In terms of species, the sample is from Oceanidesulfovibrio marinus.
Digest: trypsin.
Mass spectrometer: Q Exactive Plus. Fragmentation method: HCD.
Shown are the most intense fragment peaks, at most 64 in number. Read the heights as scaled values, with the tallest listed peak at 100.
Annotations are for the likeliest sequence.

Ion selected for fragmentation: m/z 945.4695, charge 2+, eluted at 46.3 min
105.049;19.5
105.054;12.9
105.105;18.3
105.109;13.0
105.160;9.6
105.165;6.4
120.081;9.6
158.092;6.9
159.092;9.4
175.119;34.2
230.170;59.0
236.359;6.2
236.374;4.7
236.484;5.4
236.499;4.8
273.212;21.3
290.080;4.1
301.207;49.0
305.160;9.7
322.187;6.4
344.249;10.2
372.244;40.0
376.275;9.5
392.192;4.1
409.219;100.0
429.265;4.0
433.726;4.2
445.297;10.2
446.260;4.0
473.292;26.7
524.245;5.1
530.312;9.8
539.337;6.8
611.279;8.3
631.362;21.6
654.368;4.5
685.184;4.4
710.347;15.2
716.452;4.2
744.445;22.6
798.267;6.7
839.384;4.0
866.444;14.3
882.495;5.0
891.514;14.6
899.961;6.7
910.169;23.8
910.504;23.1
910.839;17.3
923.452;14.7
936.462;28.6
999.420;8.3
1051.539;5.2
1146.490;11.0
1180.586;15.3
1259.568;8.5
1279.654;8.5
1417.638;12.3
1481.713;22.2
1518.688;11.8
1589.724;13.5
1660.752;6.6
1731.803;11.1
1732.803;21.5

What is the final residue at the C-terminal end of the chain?
Arginine, written R.

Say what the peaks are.
175.119 → y1
322.187 → y2
409.219 → y3
524.245 → y4
611.279 → y5
710.347 → y6
839.384 → y7
999.420 → y8
1146.490 → y9
1259.568 → y10
1417.638 → y12
1518.688 → y13
1589.724 → y14
301.207 → b1
372.244 → b2
473.292 → b3
530.312 → b4
631.362 → b5
744.445 → b6
891.514 → b7
1051.539 → b8
1180.586 → b9
1279.654 → b10
1481.713 → b12
158.092 → y1-NH3
305.160 → y2-NH3
392.192 → y3-NH3
273.212 → a1
344.249 → a2
445.297 → a3
716.452 → a6
936.462 → prec-H2O++
290.080 → int(C(+57.02)E)
120.081 → imm(F)
230.170 → tag ion

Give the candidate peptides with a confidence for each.
(+229.16)-AATGTLFC(+57.02)EVSDSFR
Certainty: 99%

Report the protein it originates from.
N-acetyl-gamma-glutamyl-phosphate reductase (argC, A0A6P1ZKI7), residues 192 to 206.

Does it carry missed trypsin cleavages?
Missed cleavages: none.